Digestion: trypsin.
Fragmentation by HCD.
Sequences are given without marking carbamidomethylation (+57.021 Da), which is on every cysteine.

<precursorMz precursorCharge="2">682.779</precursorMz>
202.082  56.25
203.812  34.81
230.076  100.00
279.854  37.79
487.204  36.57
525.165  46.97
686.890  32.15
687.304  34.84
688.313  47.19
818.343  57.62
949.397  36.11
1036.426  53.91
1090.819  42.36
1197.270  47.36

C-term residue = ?
Lysine, i.e. K.

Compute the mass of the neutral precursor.
In daltons, 1363.543, from (m/z − 1.00728) × 2.

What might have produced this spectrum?
NDVSMMYDDFK
Match confidence: 0.99

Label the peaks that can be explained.
* 687.304 = y5
* 818.343 = y6
* 949.397 = y7
* 1036.426 = y8
* 230.076 = b2
* 202.082 = a2

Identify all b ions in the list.
b2.

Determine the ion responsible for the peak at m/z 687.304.
m/z 687.304 is due to y5, that is, the last 5 residues (YDDFK), charge 1+.